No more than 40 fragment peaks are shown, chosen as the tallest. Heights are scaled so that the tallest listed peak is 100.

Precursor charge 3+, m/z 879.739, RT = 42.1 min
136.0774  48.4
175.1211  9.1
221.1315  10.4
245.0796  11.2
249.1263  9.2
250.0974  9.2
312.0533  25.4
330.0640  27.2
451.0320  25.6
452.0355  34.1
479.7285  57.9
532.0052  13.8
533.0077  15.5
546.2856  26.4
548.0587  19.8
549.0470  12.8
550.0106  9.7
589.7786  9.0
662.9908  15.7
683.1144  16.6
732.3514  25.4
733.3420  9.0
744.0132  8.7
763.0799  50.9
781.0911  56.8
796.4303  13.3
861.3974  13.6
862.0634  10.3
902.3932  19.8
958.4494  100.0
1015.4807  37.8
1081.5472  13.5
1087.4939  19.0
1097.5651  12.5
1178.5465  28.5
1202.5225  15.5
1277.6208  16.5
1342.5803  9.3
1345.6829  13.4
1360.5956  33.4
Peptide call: NKGTDQEEIYVGTDEPEGEGWQR
How sure: 99%
Also possible: none found
Modified residues: none | Chemical formula: C111H165N31O44 | Theoretical neutral mass: 2636.1627 Da | Explained intensity: 53% | Bond coverage: 11 of 22 | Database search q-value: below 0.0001 | Precursor neutral mass: 2636.195 Da | Order not shown by the fragments: N1-E8, G12-T13, G18-E19, G20-Q22
Matched peaks:
  136.08 imm(Y)
  175.12 y1
  245.08 internal DE
  479.73 y8²⁺
  546.29 y4
  589.78 b10²⁺
  732.35 y6
  861.40 y7
  902.39 b8
  958.45 y8
  1015.48 b9
  1087.49 y9
  1178.55 b10
  1202.52 y10
  1277.62 b11
  1342.58 y12-H2O
  1360.60 y12

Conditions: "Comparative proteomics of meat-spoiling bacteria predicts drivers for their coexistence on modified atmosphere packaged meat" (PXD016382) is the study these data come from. Conditions of this sample: material: bacterial cells; medium: meat simulation medium; time: exponential growth phase. Digest: trypsin. Spectra were recorded on Q Exactive HF-X using HCD fragmentation.